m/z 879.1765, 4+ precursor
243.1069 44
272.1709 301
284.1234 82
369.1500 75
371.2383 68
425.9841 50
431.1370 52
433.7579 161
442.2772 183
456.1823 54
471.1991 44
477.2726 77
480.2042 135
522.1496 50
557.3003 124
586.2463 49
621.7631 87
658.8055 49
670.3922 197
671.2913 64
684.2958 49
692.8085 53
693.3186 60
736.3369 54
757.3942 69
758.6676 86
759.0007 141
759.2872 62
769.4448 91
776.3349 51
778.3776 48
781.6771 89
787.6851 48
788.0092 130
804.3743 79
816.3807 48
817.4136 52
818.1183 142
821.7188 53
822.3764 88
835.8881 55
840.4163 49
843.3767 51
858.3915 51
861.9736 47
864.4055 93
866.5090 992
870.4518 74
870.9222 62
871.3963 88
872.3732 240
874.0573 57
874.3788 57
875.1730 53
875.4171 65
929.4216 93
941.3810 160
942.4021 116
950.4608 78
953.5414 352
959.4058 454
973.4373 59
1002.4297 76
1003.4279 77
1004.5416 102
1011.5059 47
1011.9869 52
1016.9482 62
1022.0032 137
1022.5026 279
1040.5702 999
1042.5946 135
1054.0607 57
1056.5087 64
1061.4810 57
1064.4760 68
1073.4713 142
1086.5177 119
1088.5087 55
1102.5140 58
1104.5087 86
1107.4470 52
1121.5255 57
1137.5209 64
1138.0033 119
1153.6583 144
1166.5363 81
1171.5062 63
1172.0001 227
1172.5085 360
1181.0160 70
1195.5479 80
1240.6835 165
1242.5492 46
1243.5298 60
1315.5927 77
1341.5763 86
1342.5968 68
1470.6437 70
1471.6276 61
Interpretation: SSGHSSSELSPDAVEKAGMSSNQSISSPVLDAVPR (prob. 99%)
Calculated monoisotopic mass: 3512.6689 Da
Precursor error: +2.3 ppm
Explained intensity: 60%
Taxon: Homo sapiens
Precursor neutral mass: 3512.677 Da
Stretches of unproven order: S1-H4, S6-E8, P11-D12, K16-M19, S20-N22, P34-R35
Identified fragments: 243.1069 [int NQ], 272.1709 [y2], 284.1234 [int PDA], 369.1500 [b4], 371.2383 [y3], 433.7579 [y8++], 442.2772 [y4], 456.1823 [b5], 471.1991 [b10-H2O++], 477.2726 [y9++], 480.2042 [b10++], 557.3003 [y5], 586.2463 [b12++], 621.7631 [b13++], 670.3922 [y6], 671.2913 [b14++], 758.6676 [b23+++], 759.0007 [b23+++ isotope], 759.2872 [b8], 769.4448 [y7], 787.6851 [b24+++], 866.5090 [y8], 872.3732 [b9], 929.4216 [b19++], 941.3810 [b10-H2O], 953.5414 [y9], 959.4058 [b10], 1040.5702 [y10], 1064.4760 [b22-H2O++], 1073.4713 [b22++], 1153.6583 [y11], 1172.0001 [b24-H2O++], 1172.5085 [b24-NH3++], 1181.0160 [b24++], 1240.6835 [y12], 1315.5927 [b27-H2O++], 1341.5763 [b14], 1470.6437 [b15]

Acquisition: Species listed for the study: Homo sapiens and Mus musculus. The digest was prepared with trypsin. Acquired on Q Exactive.